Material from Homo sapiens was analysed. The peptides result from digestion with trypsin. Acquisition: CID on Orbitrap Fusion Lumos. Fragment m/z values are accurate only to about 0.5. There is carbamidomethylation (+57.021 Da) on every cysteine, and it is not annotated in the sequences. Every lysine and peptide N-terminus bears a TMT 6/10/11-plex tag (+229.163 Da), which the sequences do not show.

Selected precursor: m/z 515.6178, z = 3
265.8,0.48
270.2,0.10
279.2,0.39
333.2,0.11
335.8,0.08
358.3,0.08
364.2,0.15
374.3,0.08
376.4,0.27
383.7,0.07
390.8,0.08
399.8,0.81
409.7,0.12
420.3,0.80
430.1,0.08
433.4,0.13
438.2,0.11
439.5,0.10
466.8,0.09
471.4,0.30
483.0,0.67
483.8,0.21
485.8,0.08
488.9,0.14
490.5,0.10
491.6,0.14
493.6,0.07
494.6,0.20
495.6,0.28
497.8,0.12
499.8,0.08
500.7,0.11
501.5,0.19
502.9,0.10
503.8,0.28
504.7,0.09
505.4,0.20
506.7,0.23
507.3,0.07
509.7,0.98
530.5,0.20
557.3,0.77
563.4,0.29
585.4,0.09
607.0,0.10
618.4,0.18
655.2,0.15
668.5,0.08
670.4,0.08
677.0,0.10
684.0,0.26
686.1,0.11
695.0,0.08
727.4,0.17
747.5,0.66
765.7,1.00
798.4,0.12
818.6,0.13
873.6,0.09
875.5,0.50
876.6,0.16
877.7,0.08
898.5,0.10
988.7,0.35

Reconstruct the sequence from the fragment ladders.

Precursor: m/z 515.6178; charge: 3+; neutral mass: 1543.832 Da.

The y ions, taken from the C-terminus, build up from water plus a proton (19.018):
y(n) 333.2: +314.2 = maybe Q + W; order not shown
y(n) 420.3: +87.1 = S
y(n) 557.3: +137.0 = H
y(n) 670.4: +113.1 = L/I
y(n) 727.4: +57.0 = G
y(n) 798.4: +71.0 = A
Remaining mass between the last y ion and MH+: 746.4 = maybe C(+57.02) + K(+229.16), after taking off the terminal +229.16; order not shown

b series, read from the N-terminus, beginning at a proton (1.007):
b1 358.3: +357.3 = Q with the terminal +229.16
b2 471.4: +113.1 = L/I
b3 618.4: +147.0 = F
b4 747.5: +129.1 = E
b5 818.6: +71.1 = A
b6 875.5: +56.9 = G
b7 988.7: +113.2 = L/I

Result: QLFEAGLHS(314.2 Da), incomplete where a mass is shown. Mass does not tell L from I, so L stands for either.

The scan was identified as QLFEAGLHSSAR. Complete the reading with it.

SAR weighs 314.170, for the gap of 314.2.
Whole peptide: calculated 1543.831 Da, measured 1543.832.

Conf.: very strong, 99%
Peak assignments: 333.2 y3 +SAR, 420.3 y4 +S, 557.3 y5 +H, 279.2 y5(2+), 670.4 y6 +L, 335.8 y6(2+), 727.4 y7 +G, 364.2 y7(2+), 798.4 y8 +A, 399.8 y8(2+), 358.3 b1 +Q, 471.4 b2 +L, 618.4 b3 +F, 747.5 b4 +E, 818.6 b5 +A, 875.5 b6 +G, 438.2 b6(2+), 988.7 b7 +L, 563.4 b8(2+) +H, 607.0 b9(2+) +S, 686.1 b11(2+) +SA, 485.8 b7-H2O(2+), 677.0 b11-H2O(2+), 509.7 p-H2O(3+), 876.6 b6 13C